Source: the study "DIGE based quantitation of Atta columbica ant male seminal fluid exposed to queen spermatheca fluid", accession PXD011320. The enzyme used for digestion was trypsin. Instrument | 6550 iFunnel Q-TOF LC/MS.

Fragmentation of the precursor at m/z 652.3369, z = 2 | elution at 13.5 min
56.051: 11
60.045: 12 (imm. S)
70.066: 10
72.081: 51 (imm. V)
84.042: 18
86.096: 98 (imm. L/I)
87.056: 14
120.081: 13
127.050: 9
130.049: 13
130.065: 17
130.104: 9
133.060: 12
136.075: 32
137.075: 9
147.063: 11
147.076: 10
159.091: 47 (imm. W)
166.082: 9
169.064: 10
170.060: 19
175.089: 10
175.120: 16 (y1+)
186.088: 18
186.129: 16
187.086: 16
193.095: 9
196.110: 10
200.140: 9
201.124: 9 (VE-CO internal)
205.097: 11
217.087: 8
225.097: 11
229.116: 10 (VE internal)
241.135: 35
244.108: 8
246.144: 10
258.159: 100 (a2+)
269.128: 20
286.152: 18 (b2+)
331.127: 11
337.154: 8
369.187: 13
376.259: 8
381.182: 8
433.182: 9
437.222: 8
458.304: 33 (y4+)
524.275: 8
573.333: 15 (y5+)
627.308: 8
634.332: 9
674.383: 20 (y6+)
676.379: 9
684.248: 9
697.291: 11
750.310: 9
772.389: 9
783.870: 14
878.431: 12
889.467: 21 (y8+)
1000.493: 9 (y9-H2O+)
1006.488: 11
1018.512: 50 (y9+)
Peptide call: WVESQTDGIIR
Assignment confidence: 99%
Calculated monoisotopic mass: 1302.6568 Da
Mass error: +1.9 ppm
Explained intensity: 46%
Backbone bonds with an ion: 6 of 10
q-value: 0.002